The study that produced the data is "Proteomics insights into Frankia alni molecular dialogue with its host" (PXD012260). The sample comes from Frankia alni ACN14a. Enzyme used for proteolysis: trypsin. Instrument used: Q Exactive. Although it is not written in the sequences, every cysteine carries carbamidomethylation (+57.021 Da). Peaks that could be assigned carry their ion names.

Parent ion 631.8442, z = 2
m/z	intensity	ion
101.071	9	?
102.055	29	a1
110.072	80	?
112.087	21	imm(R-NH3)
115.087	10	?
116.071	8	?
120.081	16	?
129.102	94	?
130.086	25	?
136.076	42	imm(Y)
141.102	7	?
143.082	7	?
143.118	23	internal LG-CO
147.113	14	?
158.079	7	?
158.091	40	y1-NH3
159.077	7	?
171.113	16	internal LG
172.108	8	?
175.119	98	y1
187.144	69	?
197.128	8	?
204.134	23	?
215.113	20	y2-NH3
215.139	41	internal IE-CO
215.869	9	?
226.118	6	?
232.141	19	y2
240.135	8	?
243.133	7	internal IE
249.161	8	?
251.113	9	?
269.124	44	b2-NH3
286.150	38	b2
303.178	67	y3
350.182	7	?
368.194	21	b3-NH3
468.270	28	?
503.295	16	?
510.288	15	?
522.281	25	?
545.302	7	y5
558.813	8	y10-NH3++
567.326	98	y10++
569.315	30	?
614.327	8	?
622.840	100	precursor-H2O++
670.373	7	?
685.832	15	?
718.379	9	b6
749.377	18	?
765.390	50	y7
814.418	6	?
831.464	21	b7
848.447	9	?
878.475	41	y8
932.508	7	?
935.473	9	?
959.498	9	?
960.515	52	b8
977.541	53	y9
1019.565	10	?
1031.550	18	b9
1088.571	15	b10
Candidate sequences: {"ERVLGYIEAGR": 0.99}
Modified residues: none
Calculated monoisotopic mass: 1261.6779 Da
Precursor error: -3.2 ppm
Explained intensity: 61%
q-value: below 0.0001
From protein: Aldehyde dehydrogenase (FRAAL3552, Q0RJW5)
Protein's organism: Frankia alni
Observed mass: 1261.674 Da
Order taken from the database: G5-Y6